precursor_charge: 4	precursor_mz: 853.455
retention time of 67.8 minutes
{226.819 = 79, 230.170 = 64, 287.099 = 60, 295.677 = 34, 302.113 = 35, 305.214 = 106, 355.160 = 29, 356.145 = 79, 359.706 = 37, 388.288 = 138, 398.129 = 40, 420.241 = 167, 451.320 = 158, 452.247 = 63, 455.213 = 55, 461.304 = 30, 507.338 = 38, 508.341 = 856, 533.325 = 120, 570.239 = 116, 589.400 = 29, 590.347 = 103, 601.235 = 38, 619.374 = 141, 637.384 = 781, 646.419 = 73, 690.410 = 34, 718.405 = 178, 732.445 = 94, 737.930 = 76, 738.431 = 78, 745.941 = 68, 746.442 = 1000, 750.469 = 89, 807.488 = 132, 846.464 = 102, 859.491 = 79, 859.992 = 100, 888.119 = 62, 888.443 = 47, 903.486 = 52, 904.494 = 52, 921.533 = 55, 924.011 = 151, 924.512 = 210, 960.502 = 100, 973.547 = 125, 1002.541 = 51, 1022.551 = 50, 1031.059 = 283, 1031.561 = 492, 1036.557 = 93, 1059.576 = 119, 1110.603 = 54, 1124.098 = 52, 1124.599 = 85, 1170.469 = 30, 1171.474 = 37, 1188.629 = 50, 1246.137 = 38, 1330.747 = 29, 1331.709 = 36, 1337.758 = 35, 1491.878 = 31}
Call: [+304.2071]-DLGQQGGVK[+304.2071]PEEVDWQDNGLEGK[+304.2071] (very high)
Modifications: a TMTpro tag on the N-terminus, a TMTpro tag on K9 and a TMTpro tag on K23 | Molecular formula: C130[13C]21H239N33[15N]6O49 | Theoretical neutral mass: 3409.7935 Da | Intensity explained: 85% | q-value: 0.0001 | Observed mass: 3409.791 Da
Peak identities:
287.099,internal DNG
302.113,internal DW
305.214,tag ion
356.145,internal PEE
420.241,b1
451.320,y1
455.213,internal PEEV
508.341,y2
533.325,b2
570.239,internal PEEVD
589.400,internal GVK[+304.2071]
590.347,b3
619.374,y3-H2O
637.384,y3
646.419,internal GGVK[+304.2071]
690.410,a4
718.405,b4
737.930,b9-NH3^2+
738.431,b9-NH3^2+ iso1
746.442,b9^2+
750.469,y4
807.488,y5
846.464,b5
859.491,b11^2+
859.992,b11^2+ iso1
903.486,b6
904.494,b6 iso1
921.533,y6
924.011,b12^2+
924.512,b12^2+ iso1
960.502,b7
973.547,b13^2+
1022.551,b14-NH3^2+
1031.059,b14^2+
1031.561,b14^2+ iso1
1036.557,y7
1059.576,b8
1124.098,b15^2+
1124.599,b15^2+ iso1
1491.878,b9

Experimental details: Protease for the digest: trypsin. Acquisition instrument: Orbitrap Fusion Lumos.